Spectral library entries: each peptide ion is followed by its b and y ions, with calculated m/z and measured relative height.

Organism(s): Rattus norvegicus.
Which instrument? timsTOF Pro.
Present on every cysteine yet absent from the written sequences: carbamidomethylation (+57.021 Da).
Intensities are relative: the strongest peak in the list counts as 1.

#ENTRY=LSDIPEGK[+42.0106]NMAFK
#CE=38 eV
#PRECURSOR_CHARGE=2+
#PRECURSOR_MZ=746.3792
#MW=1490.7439
MZ	I	ion
316.150	0.586	b3
365.218	0.318	y3
429.234	0.535	b4
496.259	0.229	y4
526.287	0.376	b5
610.302	0.255	y5
655.330	0.580	b6
780.407	0.433	y6
837.429	0.439	y7
966.471	0.471	y8
996.500	0.223	b9
1063.524	1.000	y9
1198.577	0.357	b11
1291.635	0.268	y11
END

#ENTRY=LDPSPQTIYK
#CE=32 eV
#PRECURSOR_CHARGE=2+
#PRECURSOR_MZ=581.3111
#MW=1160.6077
MZ	I	ion
229.118	0.262	b2
310.176	0.167	y2
326.171	0.189	b3
510.256	0.350	b5
524.308	0.161	y4
652.366	0.079	y5
739.362	0.173	b7
749.419	1.000	y6
836.451	0.571	y7
933.504	0.353	y8
1048.531	0.218	y9
END

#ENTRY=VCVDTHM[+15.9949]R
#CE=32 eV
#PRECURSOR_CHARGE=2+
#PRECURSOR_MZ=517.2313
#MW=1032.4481
MZ	I	ion
459.213	0.950	y3
560.261	0.812	y4
675.288	1.000	y5
774.356	0.875	y6
934.387	0.587	y7
END

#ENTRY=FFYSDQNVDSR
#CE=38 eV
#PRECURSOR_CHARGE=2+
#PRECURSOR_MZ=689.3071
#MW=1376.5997
MZ	I	ion
262.151	0.475	y2
295.144	0.747	b2
377.178	0.417	y3
458.207	0.221	b3
476.246	0.496	y4
545.239	0.145	b4
590.289	0.503	y5
660.266	0.286	b5
718.348	0.594	y6
788.325	0.254	b6
833.375	0.609	y7
902.368	0.174	b7
920.407	0.957	y8
1083.470	1.000	y9
1203.495	0.225	b10
1230.539	0.188	y10
END

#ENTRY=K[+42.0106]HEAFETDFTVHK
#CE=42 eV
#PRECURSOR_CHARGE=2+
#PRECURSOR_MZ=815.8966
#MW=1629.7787
MZ	I	ion
284.172	0.534	y2
308.172	0.871	b2
383.240	0.239	y3
437.214	1.000	b3
484.288	0.344	y4
508.251	0.718	b4
631.356	0.356	y5
655.320	0.699	b5
746.383	0.251	y6
784.362	0.380	b6
847.431	0.325	y7
885.410	0.294	b7
976.473	0.613	y8
1000.437	0.362	b8
1123.542	0.068	y9
1147.505	0.282	b9
1194.579	0.294	y10
1248.553	0.362	b10
1323.622	0.368	y11
1347.622	0.203	b11
1460.680	0.221	y12
1484.680	0.141	b12
END

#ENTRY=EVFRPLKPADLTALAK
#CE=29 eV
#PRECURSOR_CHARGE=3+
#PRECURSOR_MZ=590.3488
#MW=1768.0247
MZ	I	ion
331.234	0.455	y3
450.263	0.764	y9^2+
484.290	0.455	b8^2+
532.288	0.545	b4
616.403	0.382	y6
719.906	0.709	b13^2+
731.430	0.555	y7
742.425	0.427	b6
770.964	1.000	y14^2+
776.448	0.709	b14^2+
802.467	0.727	y8
811.967	0.736	b15^2+
870.520	0.255	b7
899.520	0.536	y9
1027.615	0.509	y10
END

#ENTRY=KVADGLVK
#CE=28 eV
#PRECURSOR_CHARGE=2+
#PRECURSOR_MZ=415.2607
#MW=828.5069
MZ	I	ion
246.181	0.703	y2
299.208	0.355	b3
359.265	0.426	y3
414.235	0.632	b4
416.287	0.490	y4
471.256	0.232	b5
531.314	0.368	y5
584.340	0.329	b6
602.351	0.948	y6
683.409	0.355	b7
701.419	1.000	y7
END

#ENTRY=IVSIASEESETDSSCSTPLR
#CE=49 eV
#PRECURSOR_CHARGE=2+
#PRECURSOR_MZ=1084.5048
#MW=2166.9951
MZ	I	ion
385.256	0.309	y3
820.398	1.000	y7
907.430	0.971	y8
1022.457	0.779	y9
1123.505	0.323	y10
1339.579	0.132	y12
END

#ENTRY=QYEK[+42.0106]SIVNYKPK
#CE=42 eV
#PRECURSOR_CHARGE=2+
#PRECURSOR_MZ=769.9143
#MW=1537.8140
MZ	I	ion
244.166	0.667	y2
292.129	0.435	b2
372.261	0.824	y3
421.172	0.629	b3
535.324	0.481	y4
591.277	0.481	b4
649.367	0.833	y5
678.309	0.250	b5
748.435	0.639	y6
791.393	0.250	b6
861.519	0.639	y7
890.462	0.481	b7
948.551	1.000	y8
1118.657	0.398	y9
1247.699	0.130	y10
END

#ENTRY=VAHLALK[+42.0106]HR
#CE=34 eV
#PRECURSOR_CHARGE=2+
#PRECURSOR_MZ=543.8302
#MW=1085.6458
MZ	I	ion
308.172	0.347	b3
312.178	0.071	y2
421.256	0.157	b4
482.283	0.145	y3
492.293	0.230	b5
595.367	0.257	y4
605.377	0.163	b6
666.405	0.565	y5
775.482	0.092	b7
779.489	1.000	y6
912.541	0.122	b8
916.548	0.184	y7
987.585	0.082	y8
END

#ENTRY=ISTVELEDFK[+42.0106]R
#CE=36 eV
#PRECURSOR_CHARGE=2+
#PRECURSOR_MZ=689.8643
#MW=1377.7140
MZ	I	ion
201.123	0.865	b2
345.224	0.459	y2
401.239	0.532	b4
492.293	0.667	y3
530.282	0.721	b5
607.320	0.549	y4
643.366	0.487	b6
736.362	0.315	y5
849.446	1.000	y6
978.489	0.712	y7
1077.557	0.369	y8
1178.605	0.207	y9
1265.637	0.342	y10
END